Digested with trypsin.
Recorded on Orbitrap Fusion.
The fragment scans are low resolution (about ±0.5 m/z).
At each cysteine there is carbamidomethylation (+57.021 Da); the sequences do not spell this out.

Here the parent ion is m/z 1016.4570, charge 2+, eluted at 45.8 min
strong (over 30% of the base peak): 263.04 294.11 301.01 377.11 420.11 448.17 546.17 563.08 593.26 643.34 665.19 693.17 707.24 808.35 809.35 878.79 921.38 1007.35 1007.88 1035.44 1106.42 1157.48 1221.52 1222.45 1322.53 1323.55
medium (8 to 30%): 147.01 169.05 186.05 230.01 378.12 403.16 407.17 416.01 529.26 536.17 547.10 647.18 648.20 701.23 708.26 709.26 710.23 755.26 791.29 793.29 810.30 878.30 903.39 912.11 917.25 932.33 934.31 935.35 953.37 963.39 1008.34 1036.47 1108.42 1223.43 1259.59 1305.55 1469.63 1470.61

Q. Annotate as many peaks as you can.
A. y(1) +K = 147.01; y(2) +M[Oxidation] = 294.11; y(3) +L = 407.17; y(4) +E = 536.17; y(5) +G = 593.26; y(6) +N = 707.24; y(7) +T = 808.35; y(8) +L = 921.38; y(9) +N = 1035.44; y(10) +A = 1106.42; y(11) +D = 1221.52; y(12) +T = 1322.53; y(13) +F = 1469.63; b(2) +FD = 263.04; b(3) +N = 377.11; b(4) +A = 448.17; b(5) +D = 563.08; b(6) +F = 710.23; y(7)-17 = 791.29; y(8)-18 = 903.39; y(12)-17 = 1305.55; b(5)-17 = 546.17; b(6)-17 = 693.17; b(7)-18 = 793.29; a(4) = 420.11; precursor-18^2+ = 1007.35; b(3) 13C = 378.12; y(9) 13C = 1036.47; y(11) 13C = 1222.45; y(12) 13C = 1323.55

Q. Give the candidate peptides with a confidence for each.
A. FDNADFTDANLTNGELM[Oxidation]K, probability 0.99

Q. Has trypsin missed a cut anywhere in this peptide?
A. None.